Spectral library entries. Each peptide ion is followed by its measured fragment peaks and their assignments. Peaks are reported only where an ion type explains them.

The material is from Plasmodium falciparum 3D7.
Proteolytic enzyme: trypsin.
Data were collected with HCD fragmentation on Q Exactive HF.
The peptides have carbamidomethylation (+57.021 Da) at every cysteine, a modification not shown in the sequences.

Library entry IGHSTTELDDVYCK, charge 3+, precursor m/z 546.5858
129.102=20% [y1-18],130.086=12% [y1-17],133.043=15% [immonium C(cam)],136.076=48% [immonium Y],147.113=19% [y1],
167.093=6% [internal GH-28],187.107=14% [internal DV-28],195.088=20% [internal GH],201.123=6% [internal LD-28],203.066=8% [internal DD-28],
215.103=5% [internal DV],225.099=9% [internal HS],229.118=7% [internal LD],231.060=10% [internal DD],231.097=5% [internal TE],
264.109=4% [internal GHS-18],282.118=9% [internal GHS],289.132=15% [y2-18],290.116=10% [y2-17],296.106=7% [internal YC-28],
307.143=100% [y2],308.175=20% [b3],324.100=24% [internal YC],330.128=24% [internal DDV],344.145=8% [internal LDD],
395.203=13% [b4],448.191=8% [y7-17^2+],470.206=67% [y3],478.239=8% [b5-18],493.191=7% [internal DDVY],
496.249=6% [b5],569.278=21% [y4],579.287=16% [b6-18],597.299=5% [b6],684.300=20% [y5],
698.344=6% [a7],708.333=20% [b7-18],726.341=29% [b7],781.319=5% [y6-18],799.327=30% [y6],
912.419=4% [y7]
Match probability: 0.99